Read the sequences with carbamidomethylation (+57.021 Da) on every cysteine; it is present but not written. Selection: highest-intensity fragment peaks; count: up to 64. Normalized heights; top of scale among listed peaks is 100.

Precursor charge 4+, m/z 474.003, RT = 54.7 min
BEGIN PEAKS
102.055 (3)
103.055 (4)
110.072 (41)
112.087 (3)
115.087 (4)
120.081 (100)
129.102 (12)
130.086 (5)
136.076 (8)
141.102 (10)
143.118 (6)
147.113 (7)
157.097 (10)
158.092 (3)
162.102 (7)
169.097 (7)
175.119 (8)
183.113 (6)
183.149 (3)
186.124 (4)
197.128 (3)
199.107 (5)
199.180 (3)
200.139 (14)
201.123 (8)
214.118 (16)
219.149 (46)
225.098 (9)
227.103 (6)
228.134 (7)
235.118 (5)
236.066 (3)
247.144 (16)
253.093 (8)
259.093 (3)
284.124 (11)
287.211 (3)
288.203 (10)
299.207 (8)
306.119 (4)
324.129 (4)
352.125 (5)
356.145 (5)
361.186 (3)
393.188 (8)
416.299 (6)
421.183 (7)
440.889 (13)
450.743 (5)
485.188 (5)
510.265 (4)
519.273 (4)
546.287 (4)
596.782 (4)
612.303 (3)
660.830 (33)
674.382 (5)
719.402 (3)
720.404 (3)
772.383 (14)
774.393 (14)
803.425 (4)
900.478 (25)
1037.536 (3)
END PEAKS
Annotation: none
Possible sequences: no reliable match
Neutral mass: 1891.983 Da

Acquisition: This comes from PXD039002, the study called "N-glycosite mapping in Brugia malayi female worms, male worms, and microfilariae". Organism of origin: Brugia malayi. Sample details: material: microfilariae; time: microfilariae; treatment: PNGase F deglycosylation in 18O water; extract: total tryptic peptides (no enrichment). The protease used was trypsin. Fragmentation: HCD; instrument: Q Exactive.